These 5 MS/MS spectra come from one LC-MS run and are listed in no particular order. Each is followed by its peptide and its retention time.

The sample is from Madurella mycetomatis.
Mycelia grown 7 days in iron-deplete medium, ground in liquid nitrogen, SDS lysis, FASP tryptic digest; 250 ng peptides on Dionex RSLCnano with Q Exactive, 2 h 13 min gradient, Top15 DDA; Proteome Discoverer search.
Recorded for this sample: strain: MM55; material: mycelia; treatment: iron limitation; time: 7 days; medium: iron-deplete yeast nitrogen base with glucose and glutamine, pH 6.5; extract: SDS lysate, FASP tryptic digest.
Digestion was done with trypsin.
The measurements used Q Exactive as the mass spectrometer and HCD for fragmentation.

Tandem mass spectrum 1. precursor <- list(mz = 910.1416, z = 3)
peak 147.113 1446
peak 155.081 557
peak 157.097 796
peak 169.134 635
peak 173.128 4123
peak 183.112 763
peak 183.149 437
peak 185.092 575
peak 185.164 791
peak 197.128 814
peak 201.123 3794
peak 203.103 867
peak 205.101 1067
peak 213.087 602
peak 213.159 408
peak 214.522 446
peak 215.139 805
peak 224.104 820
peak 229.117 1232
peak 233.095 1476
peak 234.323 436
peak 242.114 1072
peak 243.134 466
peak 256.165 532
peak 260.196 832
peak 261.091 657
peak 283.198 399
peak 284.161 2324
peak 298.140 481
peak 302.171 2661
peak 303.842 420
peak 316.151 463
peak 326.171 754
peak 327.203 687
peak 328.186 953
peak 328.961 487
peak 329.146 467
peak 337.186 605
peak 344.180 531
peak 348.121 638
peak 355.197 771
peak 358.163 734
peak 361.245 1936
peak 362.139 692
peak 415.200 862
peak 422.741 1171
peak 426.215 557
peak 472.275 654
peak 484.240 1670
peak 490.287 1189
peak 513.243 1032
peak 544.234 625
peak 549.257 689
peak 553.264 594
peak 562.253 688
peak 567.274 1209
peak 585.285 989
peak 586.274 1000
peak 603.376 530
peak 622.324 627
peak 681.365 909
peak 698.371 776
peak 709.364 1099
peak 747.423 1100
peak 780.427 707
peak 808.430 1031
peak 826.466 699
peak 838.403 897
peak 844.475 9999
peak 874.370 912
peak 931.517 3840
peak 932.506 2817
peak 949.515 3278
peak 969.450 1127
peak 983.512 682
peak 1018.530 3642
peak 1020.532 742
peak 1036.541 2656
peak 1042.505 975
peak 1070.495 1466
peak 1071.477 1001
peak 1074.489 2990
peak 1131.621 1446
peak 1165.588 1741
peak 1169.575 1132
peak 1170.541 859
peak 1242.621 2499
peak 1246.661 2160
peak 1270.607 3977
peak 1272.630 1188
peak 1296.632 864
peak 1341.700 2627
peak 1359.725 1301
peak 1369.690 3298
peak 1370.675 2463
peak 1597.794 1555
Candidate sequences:
* SLTMESPGRDPVVIDLSSPGSLETLK (99%)
Fragment assignments:
| m/z | ion |
|---|---|
| 147.113 | y(1) |
| 155.081 | PG internal |
| 157.097 | SP-CO internal |
| 169.134 | PV-CO internal |
| 173.128 | a(2) |
| 183.112 | b(2)-H2O |
| 185.092 | SP internal |
| 185.164 | VI-CO internal |
| 197.128 | PV internal |
| 201.123 | b(2) |
| 205.101 | TM-CO internal |
| 213.087 | DP internal |
| 213.159 | VI internal |
| 215.139 | LT internal |
| 224.104 | SPG-H2O internal |
| 229.117 | ID internal |
| 233.095 | TM internal |
| 242.114 | SPG internal |
| 243.134 | LE internal |
| 260.196 | y(2) |
| 261.091 | ME internal |
| 284.161 | b(3)-H2O |
| 298.140 | DLS-H2O internal |
| 302.171 | b(3) |
| 316.151 | DLS internal |
| 326.171 | LET-H2O internal |
| 328.186 | VID internal |
| 329.146 | SSPG internal |
| 337.186 | y(6)-NH3²⁺ |
| 344.180 | LET internal |
| 348.121 | MES internal |
| 355.197 | PGSL internal |
| 361.245 | y(3) |
| 362.139 | TME internal |
| 415.200 | b(4)-H2O |
| 422.741 | y(8)²⁺ |
| 472.275 | y(4)-H2O |
| 484.240 | PGSLE internal |
| 490.287 | y(4) |
| 562.253 | b(5) |
| 585.285 | PGSLET internal |
| 586.274 | b(11)²⁺ |
| 603.376 | y(5) |
| 747.423 | y(7) |
| 826.466 | y(8)-H2O |
| 844.475 | y(8) |
| 931.517 | y(9) |
| 1018.530 | y(10) |
| 1074.489 | b(10) |
| 1131.621 | y(11) |
| 1242.621 | a(12) |
| 1246.661 | y(12) |
| 1270.607 | b(12) |
| 1359.725 | y(13) |
| 1369.690 | b(13) |
| 1597.794 | b(15) |
Recorded at 67.0 min

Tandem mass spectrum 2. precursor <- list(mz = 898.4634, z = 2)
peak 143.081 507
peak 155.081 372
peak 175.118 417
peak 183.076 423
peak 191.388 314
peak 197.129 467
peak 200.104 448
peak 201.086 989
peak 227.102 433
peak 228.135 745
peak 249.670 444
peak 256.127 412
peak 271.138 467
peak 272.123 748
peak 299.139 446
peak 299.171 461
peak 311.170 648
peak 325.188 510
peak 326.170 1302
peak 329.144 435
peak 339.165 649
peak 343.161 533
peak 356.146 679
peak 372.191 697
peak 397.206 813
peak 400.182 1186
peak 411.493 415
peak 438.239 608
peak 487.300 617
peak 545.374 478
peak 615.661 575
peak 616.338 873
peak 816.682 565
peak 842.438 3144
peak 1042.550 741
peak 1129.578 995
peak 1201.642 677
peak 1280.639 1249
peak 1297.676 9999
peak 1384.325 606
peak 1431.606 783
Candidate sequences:
* AAEAGVPASSLPEEALQR (99%)
Fragment assignments:
| m/z | ion |
|---|---|
| 143.081 | b(2) |
| 175.118 | y(1) |
| 183.076 | AE-H2O internal |
| 197.129 | VP internal |
| 201.086 | AE internal |
| 227.102 | PE internal |
| 228.135 | AGV internal |
| 256.127 | PAS internal |
| 272.123 | b(3) |
| 325.188 | AGVP internal |
| 329.144 | AEAG internal |
| 343.161 | b(4) |
| 356.146 | PEE internal |
| 400.182 | b(5) |
| 487.300 | y(4) |
| 616.338 | y(5) |
| 842.438 | y(7) |
| 1042.550 | y(9) |
| 1129.578 | y(10) |
| 1280.639 | y(12)-NH3 |
| 1297.676 | y(12) |
Recorded at 44.4 min

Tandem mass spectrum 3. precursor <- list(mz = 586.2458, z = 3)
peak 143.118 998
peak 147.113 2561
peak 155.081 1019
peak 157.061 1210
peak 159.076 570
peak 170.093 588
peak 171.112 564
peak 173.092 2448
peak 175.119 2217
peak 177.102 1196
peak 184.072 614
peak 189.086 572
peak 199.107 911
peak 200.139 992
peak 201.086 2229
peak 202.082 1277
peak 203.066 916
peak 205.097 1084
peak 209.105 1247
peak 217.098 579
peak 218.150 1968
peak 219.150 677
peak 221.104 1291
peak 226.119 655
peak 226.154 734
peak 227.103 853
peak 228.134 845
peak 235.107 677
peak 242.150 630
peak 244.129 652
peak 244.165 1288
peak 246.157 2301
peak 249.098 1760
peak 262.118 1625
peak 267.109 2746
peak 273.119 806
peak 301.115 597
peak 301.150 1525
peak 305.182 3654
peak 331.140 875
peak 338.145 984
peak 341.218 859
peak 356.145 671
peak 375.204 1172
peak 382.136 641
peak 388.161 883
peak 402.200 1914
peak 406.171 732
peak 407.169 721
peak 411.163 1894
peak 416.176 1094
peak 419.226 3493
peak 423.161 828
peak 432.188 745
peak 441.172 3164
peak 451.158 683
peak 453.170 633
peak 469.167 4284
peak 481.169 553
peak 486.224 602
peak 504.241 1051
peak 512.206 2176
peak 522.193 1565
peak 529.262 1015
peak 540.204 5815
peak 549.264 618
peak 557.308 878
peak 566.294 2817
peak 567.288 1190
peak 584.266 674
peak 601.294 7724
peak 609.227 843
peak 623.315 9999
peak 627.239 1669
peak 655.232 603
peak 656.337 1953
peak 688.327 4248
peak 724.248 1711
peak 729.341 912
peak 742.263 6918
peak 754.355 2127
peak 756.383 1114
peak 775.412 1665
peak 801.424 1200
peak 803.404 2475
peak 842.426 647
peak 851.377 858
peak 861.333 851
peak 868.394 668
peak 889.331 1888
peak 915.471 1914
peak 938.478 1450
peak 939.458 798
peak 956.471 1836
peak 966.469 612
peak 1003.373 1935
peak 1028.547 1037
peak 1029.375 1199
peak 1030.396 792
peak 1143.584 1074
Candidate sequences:
* SDEHASDFNMGFNSAK (99%)
Fragment assignments:
| m/z | ion |
|---|---|
| 147.113 | y(1) |
| 200.139 | y(2)-H2O |
| 203.066 | b(2) |
| 218.150 | y(2) |
| 273.119 | NSA internal |
| 305.182 | y(3) |
| 338.145 | EHA internal |
| 382.136 | DEH internal |
| 402.200 | y(4)-NH3 |
| 406.171 | GFNS internal |
| 411.163 | HASD internal |
| 419.226 | y(4) |
| 441.172 | a(4) |
| 451.158 | b(4)-H2O |
| 453.170 | DEHA internal |
| 469.167 | b(4) |
| 512.206 | a(5) |
| 522.193 | b(5)-H2O |
| 540.204 | b(5) |
| 549.264 | y(5)-NH3 |
| 566.294 | y(5) |
| 609.227 | b(6)-H2O |
| 623.315 | y(6) |
| 627.239 | b(6) |
| 724.248 | b(7)-H2O |
| 742.263 | b(7) |
| 754.355 | y(7) |
| 851.377 | y(8)-NH3 |
| 861.333 | a(8) |
| 868.394 | y(8) |
| 889.331 | b(8) |
| 1003.373 | b(9) |
Recorded at 31.2 min

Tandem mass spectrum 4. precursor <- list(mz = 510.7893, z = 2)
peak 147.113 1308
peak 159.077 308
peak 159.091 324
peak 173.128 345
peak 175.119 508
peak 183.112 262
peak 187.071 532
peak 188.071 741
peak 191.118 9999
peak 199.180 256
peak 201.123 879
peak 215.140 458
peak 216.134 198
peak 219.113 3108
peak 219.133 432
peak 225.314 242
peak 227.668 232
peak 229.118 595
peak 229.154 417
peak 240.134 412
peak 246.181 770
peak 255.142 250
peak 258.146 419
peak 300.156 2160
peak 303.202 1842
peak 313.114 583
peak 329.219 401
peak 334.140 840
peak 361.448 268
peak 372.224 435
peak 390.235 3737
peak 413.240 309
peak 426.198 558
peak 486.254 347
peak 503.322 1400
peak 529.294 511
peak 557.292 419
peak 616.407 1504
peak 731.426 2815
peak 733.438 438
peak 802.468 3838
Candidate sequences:
* AFADLLSGVK (99%)
Fragment assignments:
| m/z | ion |
|---|---|
| 147.113 | y(1) |
| 159.077 | AD-CO internal |
| 173.128 | LS-CO internal |
| 183.112 | LS-H2O internal |
| 187.071 | AD internal |
| 191.118 | a(2) |
| 201.123 | LS internal |
| 219.113 | b(2) |
| 229.118 | DL internal |
| 229.154 | y(2)-NH3 |
| 240.134 | LSG-H2O internal |
| 246.181 | y(2) |
| 258.146 | LSG internal |
| 300.156 | ADL internal |
| 303.202 | y(3) |
| 334.140 | FAD internal |
| 372.224 | y(4)-H2O |
| 390.235 | y(4) |
| 413.240 | ADLL internal |
| 503.322 | y(5) |
| 616.407 | y(6) |
| 731.426 | y(7) |
| 802.468 | y(8) |
Recorded at 58.0 min

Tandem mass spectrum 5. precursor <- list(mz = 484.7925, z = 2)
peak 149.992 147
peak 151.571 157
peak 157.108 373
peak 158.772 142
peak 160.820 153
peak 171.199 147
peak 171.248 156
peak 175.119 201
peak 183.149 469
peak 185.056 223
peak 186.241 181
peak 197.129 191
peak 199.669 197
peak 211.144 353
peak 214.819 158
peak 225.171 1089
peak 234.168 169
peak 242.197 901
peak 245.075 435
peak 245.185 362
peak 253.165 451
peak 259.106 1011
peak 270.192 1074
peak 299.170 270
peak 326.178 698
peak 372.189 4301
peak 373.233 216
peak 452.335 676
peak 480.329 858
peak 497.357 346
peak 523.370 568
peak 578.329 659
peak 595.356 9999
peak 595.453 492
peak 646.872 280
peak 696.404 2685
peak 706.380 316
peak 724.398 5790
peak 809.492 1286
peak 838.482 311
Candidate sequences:
* RIPIDELL (95%)
Fragment assignments:
| m/z | ion |
|---|---|
| 183.149 | IP-CO internal |
| 211.144 | IP internal |
| 242.197 | a(2) |
| 245.075 | DE internal |
| 245.185 | y(2) |
| 253.165 | b(2)-NH3 |
| 270.192 | b(2) |
| 452.335 | a(4) |
| 480.329 | b(4) |
| 578.329 | b(5)-NH3 |
| 595.356 | b(5) |
| 696.404 | a(6) |
| 724.398 | b(6) |
Recorded at 60.5 min